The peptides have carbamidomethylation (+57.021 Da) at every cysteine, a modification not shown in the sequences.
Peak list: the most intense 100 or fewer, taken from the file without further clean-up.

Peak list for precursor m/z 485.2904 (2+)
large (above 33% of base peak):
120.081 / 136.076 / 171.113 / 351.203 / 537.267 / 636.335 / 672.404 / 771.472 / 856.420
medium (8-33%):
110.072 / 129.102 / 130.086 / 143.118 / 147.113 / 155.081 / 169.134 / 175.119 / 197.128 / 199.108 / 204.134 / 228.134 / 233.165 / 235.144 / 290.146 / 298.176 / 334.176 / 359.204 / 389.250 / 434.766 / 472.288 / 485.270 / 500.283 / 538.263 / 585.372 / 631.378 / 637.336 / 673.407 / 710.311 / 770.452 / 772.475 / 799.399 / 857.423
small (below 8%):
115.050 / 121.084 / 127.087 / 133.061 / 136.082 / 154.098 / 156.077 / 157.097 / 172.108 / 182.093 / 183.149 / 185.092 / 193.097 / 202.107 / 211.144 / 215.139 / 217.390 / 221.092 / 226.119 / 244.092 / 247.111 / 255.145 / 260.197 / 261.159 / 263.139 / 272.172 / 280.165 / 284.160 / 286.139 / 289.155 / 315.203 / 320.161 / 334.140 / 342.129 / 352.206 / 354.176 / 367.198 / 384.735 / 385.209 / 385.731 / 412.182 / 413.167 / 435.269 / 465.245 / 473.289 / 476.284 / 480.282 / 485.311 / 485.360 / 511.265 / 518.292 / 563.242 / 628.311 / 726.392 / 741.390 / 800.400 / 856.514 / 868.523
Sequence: TPVSLLSPR [99%]
Modified residues: none | Elemental formula: C43H76N12O13 | Precursor error: +0.8 ppm | Share of listed intensity explained: 33% | Bond coverage: 8 of 8
Fragment matches:
mz,ion
171.11,a2
175.12,y1
199.11,b2
228.13,y4-NH3(2+)
255.15,y2-NH3
272.17,y2
280.17,b3-H2O
284.16,internal-PVS
298.18,b3
359.20,y3
367.20,b4-H2O
385.21,b4
434.77,y8(2+)
435.27,y8(2+) M+1
472.29,y4
473.29,y4 M+1
476.28,p-H2O(2+)
480.28,b5-H2O
585.37,y5
672.40,y6
673.41,y6 M+1
771.47,y7
772.48,y7 M+1
868.52,y8
Likely interfering peptide: IGYVGEFGK, charge 2, m/z 485.26; its peaks: y1 147.11, y2 204.13, b3 334.18, y3 351.20, y5 537.27, y6 636.34, y7 799.40, y8 856.42

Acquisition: The specimen is from Phaffia rhodozyma. Sample details: strain: CBS 6938; genotype: wild type; material: cells; time: 12 h culture; extract: K-ε-GG ubiquitin remnant peptide enrichment. Digest: trypsin. These are HCD spectra acquired on Q Exactive HF-X.